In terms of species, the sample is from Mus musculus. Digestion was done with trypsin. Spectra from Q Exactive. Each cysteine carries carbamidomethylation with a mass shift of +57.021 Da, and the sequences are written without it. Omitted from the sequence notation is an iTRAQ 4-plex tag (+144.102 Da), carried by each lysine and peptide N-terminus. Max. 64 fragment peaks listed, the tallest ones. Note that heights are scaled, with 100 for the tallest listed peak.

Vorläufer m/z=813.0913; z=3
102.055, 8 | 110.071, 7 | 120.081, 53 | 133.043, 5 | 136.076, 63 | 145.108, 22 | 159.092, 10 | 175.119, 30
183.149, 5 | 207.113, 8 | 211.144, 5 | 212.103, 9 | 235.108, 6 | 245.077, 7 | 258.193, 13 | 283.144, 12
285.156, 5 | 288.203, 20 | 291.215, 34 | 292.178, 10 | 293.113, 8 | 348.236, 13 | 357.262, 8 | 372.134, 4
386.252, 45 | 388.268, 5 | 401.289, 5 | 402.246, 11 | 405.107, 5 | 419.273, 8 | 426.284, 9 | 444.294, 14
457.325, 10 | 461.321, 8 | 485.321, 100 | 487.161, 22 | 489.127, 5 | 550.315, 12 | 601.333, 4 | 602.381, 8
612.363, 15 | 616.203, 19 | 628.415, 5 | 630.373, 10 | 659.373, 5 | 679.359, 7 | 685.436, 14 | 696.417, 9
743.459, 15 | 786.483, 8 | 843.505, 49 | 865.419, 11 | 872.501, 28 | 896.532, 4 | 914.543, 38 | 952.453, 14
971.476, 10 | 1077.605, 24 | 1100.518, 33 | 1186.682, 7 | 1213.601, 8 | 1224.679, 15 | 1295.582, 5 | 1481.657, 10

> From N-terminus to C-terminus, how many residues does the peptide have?
It has 20 residues.

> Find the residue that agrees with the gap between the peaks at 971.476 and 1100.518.
Gap 129.042: glutamate (E), residue mass 129.043.

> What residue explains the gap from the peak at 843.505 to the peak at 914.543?
Difference 71.038, in line with alanine (A) (residue mass 71.037).

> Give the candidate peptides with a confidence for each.
IQVPNCDEIFYAGTGNLLLR 0.99

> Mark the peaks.
| m/z | ion |
|---|---|
| 102.055 | imm. E |
| 120.081 | imm. F |
| 133.043 | imm. C(cam) |
| 136.076 | imm. Y |
| 145.108 | tag ion |
| 175.119 | y1 |
| 207.113 | YA-CO internal |
| 212.103 | PN internal |
| 235.108 | YA internal |
| 245.077 | DE internal |
| 258.193 | b1 |
| 285.156 | GNL internal |
| 288.203 | y2 |
| 372.134 | PNC internal |
| 386.252 | b2 |
| 401.289 | y3 |
| 405.107 | CDE internal |
| 457.325 | a3 |
| 485.321 | b3 |
| 487.161 | PNCD internal |
| 616.203 | PNCDE internal |
| 628.415 | y5 |
| 685.436 | y6 |
| 696.417 | b5 |
| 786.483 | y7 |
| 843.505 | y8 |
| 896.532 | y9-H2O |
| 914.543 | y9 |
| 971.476 | b7 |
| 1077.605 | y10 |
| 1100.518 | b8 |
| 1213.601 | b9 |
| 1224.679 | y11 |

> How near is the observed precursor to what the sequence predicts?
We calculate m/z 813.0937, so the error is -3.0 ppm.